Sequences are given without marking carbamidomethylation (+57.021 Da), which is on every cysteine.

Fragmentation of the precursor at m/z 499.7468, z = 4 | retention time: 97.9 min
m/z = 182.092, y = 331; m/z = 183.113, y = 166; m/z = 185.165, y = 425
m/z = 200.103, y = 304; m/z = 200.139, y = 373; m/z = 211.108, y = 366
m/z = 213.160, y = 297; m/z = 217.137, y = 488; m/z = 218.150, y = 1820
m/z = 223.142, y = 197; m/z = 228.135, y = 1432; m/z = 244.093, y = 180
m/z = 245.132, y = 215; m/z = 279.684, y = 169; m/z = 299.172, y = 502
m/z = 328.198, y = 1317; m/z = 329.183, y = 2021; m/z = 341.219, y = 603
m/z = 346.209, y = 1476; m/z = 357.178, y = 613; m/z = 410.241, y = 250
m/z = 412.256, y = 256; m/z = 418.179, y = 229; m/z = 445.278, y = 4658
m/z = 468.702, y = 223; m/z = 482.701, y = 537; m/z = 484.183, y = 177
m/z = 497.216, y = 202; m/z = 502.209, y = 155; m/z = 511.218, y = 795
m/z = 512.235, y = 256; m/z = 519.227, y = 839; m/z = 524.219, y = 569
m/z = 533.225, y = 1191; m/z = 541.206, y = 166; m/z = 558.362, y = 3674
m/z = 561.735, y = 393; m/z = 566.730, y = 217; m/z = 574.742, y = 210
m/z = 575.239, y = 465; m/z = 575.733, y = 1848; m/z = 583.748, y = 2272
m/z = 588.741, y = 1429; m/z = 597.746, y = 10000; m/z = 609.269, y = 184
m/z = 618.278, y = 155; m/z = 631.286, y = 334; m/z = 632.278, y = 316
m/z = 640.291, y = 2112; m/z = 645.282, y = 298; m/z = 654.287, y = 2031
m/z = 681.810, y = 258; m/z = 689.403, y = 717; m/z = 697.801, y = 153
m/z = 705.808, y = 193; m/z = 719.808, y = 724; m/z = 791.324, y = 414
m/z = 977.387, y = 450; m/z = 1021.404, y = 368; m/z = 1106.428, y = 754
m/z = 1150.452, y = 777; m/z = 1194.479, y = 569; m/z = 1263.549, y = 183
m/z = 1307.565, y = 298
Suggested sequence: INELPTEETEIMIVQAK with a calcium ion in place of two protons (+37.947 Da); the site is not settled 0.90
Species: Homo sapiens
Precursor neutral mass: 1994.958 Da
Ions assigned: y4 = 445.278 | y5 = 558.362 | a3 = 329.183 | y2 = 218.150 | y3 = 346.209 | b2 = 228.135 | y3-H2O = 328.198 | y6 = 689.403 | b3 = 357.178 | IVQ internal = 341.219 | b10 = 1194.479 | VQA internal = 299.172 | a2 = 200.139 | b2-NH3 = 211.108 | b11 = 1307.565 | IVQA internal = 412.256 | y4^2+ = 223.142 | y5^2+ = 279.684

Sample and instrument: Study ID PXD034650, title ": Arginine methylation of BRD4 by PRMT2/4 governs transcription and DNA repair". Species sampled: Homo sapiens. Sample conditions: strain: HEK293T; material: Myc-BRD4 immunoprecipitate gel band; genotype: overexpression of Myc-BRD4. The digesting enzyme was trypsin. Spectra were recorded on Orbitrap Fusion Lumos using HCD fragmentation.